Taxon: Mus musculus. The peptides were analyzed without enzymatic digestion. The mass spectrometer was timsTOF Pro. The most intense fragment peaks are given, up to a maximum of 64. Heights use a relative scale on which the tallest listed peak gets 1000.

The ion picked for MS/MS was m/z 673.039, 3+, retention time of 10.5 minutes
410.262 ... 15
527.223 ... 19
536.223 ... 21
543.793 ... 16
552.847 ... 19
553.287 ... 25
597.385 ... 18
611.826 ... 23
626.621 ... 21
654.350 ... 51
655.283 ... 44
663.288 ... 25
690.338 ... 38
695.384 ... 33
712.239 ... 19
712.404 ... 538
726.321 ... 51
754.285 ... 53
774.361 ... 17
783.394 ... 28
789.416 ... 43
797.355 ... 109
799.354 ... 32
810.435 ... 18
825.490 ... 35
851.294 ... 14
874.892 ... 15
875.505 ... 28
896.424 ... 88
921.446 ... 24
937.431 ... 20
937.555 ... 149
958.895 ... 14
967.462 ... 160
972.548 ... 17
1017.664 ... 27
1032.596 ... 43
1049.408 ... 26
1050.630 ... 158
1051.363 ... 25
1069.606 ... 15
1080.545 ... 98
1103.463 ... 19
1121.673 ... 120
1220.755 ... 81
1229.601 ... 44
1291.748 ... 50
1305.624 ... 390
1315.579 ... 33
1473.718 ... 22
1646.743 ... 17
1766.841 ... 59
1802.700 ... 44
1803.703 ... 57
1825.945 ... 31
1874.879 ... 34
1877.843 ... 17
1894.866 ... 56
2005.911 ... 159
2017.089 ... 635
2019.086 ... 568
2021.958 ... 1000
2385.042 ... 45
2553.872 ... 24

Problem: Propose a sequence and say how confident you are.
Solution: ARQKLDPKIAVAAQNCYK
ID confidence: high

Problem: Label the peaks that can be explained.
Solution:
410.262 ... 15 [none]
527.223 ... 19 [y4]
536.223 ... 21 [none]
543.793 ... 16 [none]
552.847 ... 19 [none]
553.287 ... 25 [none]
597.385 ... 18 [b5]
611.826 ... 23 [none]
626.621 ... 21 [none]
654.350 ... 51 [none]
655.283 ... 44 [y5]
663.288 ... 25 [none]
690.338 ... 38 [none]
695.384 ... 33 [b6-NH3]
712.239 ... 19 [none]
712.404 ... 538 [b6]
726.321 ... 51 [y6]
754.285 ... 53 [none]
774.361 ... 17 [none]
783.394 ... 28 [none]
789.416 ... 43 [none]
797.355 ... 109 [y7]
799.354 ... 32 [none]
810.435 ... 18 [none]
825.490 ... 35 [none]
851.294 ... 14 [none]
874.892 ... 15 [none]
875.505 ... 28 [none]
896.424 ... 88 [y8]
921.446 ... 24 [none]
937.431 ... 20 [none]
937.555 ... 149 [b8]
958.895 ... 14 [none]
967.462 ... 160 [y9]
972.548 ... 17 [none]
1017.664 ... 27 [none]
1032.596 ... 43 [none]
1049.408 ... 26 [none]
1050.630 ... 158 [b9]
1051.363 ... 25 [none]
1069.606 ... 15 [none]
1080.545 ... 98 [y10]
1103.463 ... 19 [none]
1121.673 ... 120 [b10]
1220.755 ... 81 [b11]
1229.601 ... 44 [none]
1291.748 ... 50 [none]
1305.624 ... 390 [none]
1315.579 ... 33 [none]
1473.718 ... 22 [none]
1646.743 ... 17 [none]
1766.841 ... 59 [none]
1802.700 ... 44 [none]
1803.703 ... 57 [none]
1825.945 ... 31 [none]
1874.879 ... 34 [none]
1877.843 ... 17 [none]
1894.866 ... 56 [none]
2005.911 ... 159 [none]
2017.089 ... 635 [precursor]
2019.086 ... 568 [none]
2021.958 ... 1000 [none]
2385.042 ... 45 [none]
2553.872 ... 24 [none]

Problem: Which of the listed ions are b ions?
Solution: b5, b6, b8, b9, b10 and b11.

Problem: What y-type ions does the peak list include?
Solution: y4, y5, y6, y7, y8, y9 and y10.

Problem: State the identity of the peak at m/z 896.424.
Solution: The identity of the m/z 896.424 peak is y8: the last 8 residues (VAAQNCYK), charge 1+.

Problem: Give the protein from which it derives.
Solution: Triosephosphate isomerase (Tpi1, P17751), residues 52 to 69.